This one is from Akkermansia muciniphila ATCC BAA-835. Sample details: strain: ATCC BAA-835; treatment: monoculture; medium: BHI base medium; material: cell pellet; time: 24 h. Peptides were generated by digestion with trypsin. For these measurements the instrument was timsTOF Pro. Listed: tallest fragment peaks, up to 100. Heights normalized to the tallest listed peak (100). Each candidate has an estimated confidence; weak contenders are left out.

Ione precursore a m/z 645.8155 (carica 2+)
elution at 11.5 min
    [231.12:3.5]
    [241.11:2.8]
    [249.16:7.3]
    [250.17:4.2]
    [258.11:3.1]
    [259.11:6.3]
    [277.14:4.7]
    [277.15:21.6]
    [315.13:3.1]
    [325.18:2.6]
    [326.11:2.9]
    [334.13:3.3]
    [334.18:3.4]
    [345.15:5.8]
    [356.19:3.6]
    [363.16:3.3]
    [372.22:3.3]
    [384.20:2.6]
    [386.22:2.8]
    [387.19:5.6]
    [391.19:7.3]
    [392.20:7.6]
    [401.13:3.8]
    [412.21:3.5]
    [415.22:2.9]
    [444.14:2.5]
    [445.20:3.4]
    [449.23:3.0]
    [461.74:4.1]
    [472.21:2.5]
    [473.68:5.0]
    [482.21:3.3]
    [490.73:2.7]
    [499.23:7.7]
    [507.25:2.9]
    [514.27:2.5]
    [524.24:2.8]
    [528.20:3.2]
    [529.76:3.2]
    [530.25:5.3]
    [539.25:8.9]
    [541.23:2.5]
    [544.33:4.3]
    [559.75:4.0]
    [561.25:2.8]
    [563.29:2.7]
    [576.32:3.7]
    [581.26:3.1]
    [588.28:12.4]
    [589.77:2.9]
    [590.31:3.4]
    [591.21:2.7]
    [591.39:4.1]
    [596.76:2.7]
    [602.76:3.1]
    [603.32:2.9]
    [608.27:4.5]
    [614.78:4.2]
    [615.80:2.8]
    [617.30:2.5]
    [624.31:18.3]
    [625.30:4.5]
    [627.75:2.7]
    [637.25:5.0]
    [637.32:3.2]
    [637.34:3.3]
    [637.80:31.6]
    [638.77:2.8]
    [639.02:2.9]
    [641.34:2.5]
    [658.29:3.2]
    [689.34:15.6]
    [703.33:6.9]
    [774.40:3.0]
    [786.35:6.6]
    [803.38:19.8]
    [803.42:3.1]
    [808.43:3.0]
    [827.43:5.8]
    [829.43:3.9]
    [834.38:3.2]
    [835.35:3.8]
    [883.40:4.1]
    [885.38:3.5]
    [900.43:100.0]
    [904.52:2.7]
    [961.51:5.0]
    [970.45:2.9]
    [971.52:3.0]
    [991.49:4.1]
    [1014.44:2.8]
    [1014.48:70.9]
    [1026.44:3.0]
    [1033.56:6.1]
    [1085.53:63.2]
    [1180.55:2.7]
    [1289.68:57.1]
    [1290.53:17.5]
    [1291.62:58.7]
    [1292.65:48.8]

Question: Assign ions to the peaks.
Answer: a_2 249.16, b_2 277.15, b_3 391.19, y_9-NH3(2+) 499.23, y_5 588.28, y_6 689.34, b_6 703.33, y_7-NH3 786.35, y_7 803.38, b_7 834.38, y_8-NH3 883.40, y_8 900.43, y_9 1014.48

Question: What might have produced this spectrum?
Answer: IYNPNTMNPAR, firm, 99%

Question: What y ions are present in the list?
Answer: y5, y6, y7, y8 and y9.

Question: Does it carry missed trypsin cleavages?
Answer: No missed cleavages.

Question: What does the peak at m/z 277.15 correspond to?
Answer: Ion b_2 is the peak at m/z 277.15: the first 2 residues (IY), charge 1+.